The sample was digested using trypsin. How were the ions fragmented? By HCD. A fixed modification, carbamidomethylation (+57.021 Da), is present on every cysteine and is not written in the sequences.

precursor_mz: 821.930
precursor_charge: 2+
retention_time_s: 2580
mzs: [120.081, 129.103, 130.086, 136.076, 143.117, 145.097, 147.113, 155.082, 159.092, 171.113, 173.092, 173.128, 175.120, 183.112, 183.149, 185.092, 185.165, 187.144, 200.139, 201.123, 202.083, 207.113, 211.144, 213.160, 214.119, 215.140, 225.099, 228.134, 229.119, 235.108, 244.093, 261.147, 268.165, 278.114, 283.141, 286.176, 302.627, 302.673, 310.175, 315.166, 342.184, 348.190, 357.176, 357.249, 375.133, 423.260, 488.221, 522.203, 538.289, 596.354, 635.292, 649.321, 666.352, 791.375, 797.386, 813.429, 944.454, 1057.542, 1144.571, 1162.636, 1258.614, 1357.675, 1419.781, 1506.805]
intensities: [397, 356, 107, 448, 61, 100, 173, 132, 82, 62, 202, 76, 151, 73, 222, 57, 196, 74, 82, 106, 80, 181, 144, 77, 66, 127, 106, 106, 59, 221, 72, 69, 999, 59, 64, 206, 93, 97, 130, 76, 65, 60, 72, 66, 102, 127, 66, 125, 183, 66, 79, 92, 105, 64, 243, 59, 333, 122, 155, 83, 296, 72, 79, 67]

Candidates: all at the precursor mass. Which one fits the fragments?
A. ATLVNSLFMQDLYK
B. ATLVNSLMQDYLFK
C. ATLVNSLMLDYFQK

Pick A, ATLVNSLFMQDLYK. Tally of matched b and y ions: 13 for A, 9 for B and 9 for C.

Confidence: 99%
Labelled peaks: 120.081 = imm. F | 129.103 = y1-H2O | 130.086 = y1-NH3 | 136.076 = imm. Y | 145.097 = a2 | 147.113 = y1 | 155.082 = b2-H2O | 173.092 = b2 | 173.128 = int. SL-CO | 183.112 = int. SL-H2O | 185.165 = int. LV-CO | 187.144 = int. TL-CO | 201.123 = int. SL | 202.083 = int. NS | 213.160 = int. LV | 214.119 = int. VN | 215.140 = int. TL | 229.119 = int. DL | 244.093 = int. QD | 268.165 = b3-H2O | 286.176 = b3 | 310.175 = y2 | 315.166 = int. NSL | 348.190 = int. SLF | 357.176 = int. QDL | 375.133 = int. MQD | 423.260 = y3 | 488.221 = int. MQDL | 522.203 = int. FMQD | 538.289 = y4 | 649.321 = y5-NH3 | 666.352 = y5 | 797.386 = y6 | 944.454 = y7 | 1057.542 = y8 | 1144.571 = y9 | 1258.614 = y10 | 1357.675 = y11